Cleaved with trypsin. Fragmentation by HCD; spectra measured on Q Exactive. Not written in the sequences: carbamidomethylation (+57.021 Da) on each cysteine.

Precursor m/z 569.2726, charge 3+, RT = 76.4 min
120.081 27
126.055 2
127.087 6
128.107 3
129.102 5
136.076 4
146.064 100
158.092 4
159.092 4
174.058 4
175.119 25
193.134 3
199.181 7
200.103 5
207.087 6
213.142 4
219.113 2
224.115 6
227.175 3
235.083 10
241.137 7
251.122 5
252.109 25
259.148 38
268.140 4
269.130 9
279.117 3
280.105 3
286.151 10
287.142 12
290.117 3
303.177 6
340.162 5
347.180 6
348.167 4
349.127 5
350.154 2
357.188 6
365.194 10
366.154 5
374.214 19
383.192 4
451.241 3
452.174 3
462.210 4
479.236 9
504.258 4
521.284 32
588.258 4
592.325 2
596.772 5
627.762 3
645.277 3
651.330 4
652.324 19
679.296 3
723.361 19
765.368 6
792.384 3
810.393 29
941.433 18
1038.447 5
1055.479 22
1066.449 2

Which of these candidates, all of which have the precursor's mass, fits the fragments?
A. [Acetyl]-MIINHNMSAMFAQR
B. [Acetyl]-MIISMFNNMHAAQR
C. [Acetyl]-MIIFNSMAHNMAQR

The answer is [Acetyl]-MIINHNMSAMFAQR, option A. The b and y ions that match come to 15 for A, 7 for B and 5 for C.

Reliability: 99%
Peak assignments: [(120.081, "imm(F)"), (146.064, "a1"), (158.092, "y1-NH3"), (174.058, "b1"), (175.119, "y1"), (199.181, "internal II-CO"), (200.103, "internal AQ"), (219.113, "internal FA"), (224.115, "internal NH-CO"), (227.175, "internal II"), (251.122, "internal MF-CO"), (252.109, "internal NH"), (259.148, "a2"), (269.130, "b2-H2O"), (279.117, "internal MF"), (286.151, "y2-NH3"), (287.142, "b2"), (290.117, "internal MSA"), (303.177, "y2"), (350.154, "internal AMF"), (357.188, "y3-NH3"), (365.194, "internal INH"), (366.154, "internal NHN"), (374.214, "y3"), (383.192, "b6++"), (462.210, "y8-H2O++"), (479.236, "internal INHN"), (504.258, "y4-NH3"), (521.284, "y4"), (588.258, "y10-NH3++"), (596.772, "y10++"), (645.277, "y11-NH3++"), (651.330, "b5"), (652.324, "y5"), (723.361, "y6"), (765.368, "b6"), (792.384, "y7-H2O"), (810.393, "y7"), (941.433, "y8"), (1038.447, "y9-NH3"), (1055.479, "y9")]